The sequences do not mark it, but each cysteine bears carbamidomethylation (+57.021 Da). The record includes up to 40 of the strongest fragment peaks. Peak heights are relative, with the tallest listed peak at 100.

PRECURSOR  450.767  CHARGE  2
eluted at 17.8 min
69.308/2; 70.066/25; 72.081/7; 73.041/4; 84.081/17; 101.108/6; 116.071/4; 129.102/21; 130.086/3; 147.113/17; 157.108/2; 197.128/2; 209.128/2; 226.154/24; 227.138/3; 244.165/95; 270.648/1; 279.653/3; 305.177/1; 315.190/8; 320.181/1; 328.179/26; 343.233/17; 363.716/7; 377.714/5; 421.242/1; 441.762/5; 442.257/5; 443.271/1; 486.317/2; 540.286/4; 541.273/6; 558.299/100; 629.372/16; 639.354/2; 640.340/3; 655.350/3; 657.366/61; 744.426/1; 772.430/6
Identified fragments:
y1 +K 147.11
y2 +P 244.17
y3 +V 343.23
y7 744.43
b4 443.27
b5 +D 558.30
b5++ 279.65
b6 +V 657.37
b7++ +P 377.71
y1-H2O 129.10
y1-NH3 130.09
y2-H2O 226.15
y2-NH3 227.14
b5-H2O 540.29
b5-NH3 541.27
b5-H2O++ 270.65
b6-H2O 639.35
b6-NH3 640.34
b6-H2O++ 320.18
a6 629.37
p-H2O++ 441.76
p-NH3++ 442.26
internal-VP 197.13
P immonium 70.07
V immonium 72.08
K-NH3 immonium 84.08
K immonium 101.11
Peptide call: RKGTDVPK
Conf.: near certain, 99%
Also possible: none
Elemental formula: C38H69N13O12
Monoisotopic mass: 899.5189 Da
Share of listed intensity explained: 87%
Order not fixed by the main ion series: K2-T4

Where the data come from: The sample material stems from Homo sapiens. Sample details: material: healthy skin; clinical group: healthy volunteer. The digesting enzyme was trypsin. Acquired on Q Exactive with HCD.